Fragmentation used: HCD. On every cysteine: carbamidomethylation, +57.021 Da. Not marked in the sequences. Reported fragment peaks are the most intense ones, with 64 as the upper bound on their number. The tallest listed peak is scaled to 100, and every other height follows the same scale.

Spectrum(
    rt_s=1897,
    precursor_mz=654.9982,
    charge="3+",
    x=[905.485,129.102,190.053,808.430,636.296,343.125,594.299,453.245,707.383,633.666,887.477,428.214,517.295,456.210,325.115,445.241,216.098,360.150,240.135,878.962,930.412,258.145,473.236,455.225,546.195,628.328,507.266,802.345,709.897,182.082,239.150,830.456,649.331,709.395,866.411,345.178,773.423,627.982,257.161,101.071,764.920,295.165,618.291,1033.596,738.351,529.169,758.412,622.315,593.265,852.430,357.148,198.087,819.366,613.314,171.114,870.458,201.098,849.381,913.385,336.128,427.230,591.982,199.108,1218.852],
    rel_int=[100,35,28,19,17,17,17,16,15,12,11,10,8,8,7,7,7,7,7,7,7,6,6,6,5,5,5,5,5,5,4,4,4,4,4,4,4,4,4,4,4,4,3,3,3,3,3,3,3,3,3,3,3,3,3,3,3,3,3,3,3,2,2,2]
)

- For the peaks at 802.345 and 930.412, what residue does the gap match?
  Between the peaks lies a gap of 128.067, matching glutamine (Q), for which the residue mass is 128.059.

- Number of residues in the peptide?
  16 residues.

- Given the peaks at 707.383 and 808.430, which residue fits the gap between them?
  Peak-to-peak difference 101.047; matches threonine (T), residue mass 101.048.

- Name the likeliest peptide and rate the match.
  1. [+42.0106]-M[+15.9949]NNQKQQKPTLSGQRF - 0.99

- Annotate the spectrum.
    101.071 immonium Q
  171.114 internal PT-CO
  190.053 b1
  199.108 internal PT
  240.135 internal LSG-H2O
  257.161 internal QK
  258.145 internal LSG
  453.245 y8++
  507.266 y4
  517.295 y9++
  529.169 b4-NH3
  546.195 b4
  591.982 y15+++
  594.299 y5
  633.666 parent-CH4SO+++
  649.331 parent-NH3+++
  707.383 y6
  709.395 y12++
  709.897 y12++ M+1
  738.351 b6-CH4SO
  764.920 y13-NH3++
  773.423 y13++
  802.345 b6
  808.430 y7
  830.456 y14++
  866.411 b7-CH4SO
  878.962 y15-NH3++
  887.477 y15++
  905.485 y8
  913.385 b7-NH3
  930.412 b7
  1033.596 y9